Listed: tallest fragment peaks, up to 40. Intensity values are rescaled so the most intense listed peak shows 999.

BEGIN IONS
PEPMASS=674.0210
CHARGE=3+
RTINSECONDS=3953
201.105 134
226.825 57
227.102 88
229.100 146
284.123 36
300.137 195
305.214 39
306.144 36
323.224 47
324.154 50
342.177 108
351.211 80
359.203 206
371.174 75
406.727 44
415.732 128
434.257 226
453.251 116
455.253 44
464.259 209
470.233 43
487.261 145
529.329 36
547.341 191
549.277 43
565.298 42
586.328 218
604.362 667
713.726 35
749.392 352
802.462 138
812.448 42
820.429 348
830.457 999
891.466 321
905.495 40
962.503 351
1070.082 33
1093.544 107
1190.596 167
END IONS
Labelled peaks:
359.203	y_3 +PSR
487.261	y_4 +Q
586.328	y_5 +V
749.392	y_6 +Y
820.429	y_7 +A
891.466	y_8 +A
962.503	y_9 +A
1093.544	y_10 +M
1190.596	y_11 +P
434.257	b_1 +[TMTpro]-E
547.341	b_2 +L
604.362	b_3 +G
830.457	b_5 +PE
342.177	y_3-NH3
470.233	y_4-NH3
529.329	b_2-H2O
812.448	b_5-H2O
802.462	a_5
201.105	int. PM-CO
227.102	int. PE
229.100	int. PM
284.123	int. GPE
300.137	int. PMA
306.144	int. AAY
324.154	int. PEP
371.174	int. PMAA
305.214	intact tag
Best hit: [TMTpro]-ELGPEPMAAAYVQPSR
Confidence: 99%
Modifications: a TMTpro tag on the N-terminus
Chemical formula: C83[13C]7H143N21[15N]2O27S
Explained intensity: 86%
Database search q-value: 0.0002
Observed mass: 2019.041 Da

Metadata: Proteolysis: trypsin. For these measurements the instrument was Orbitrap Fusion Lumos.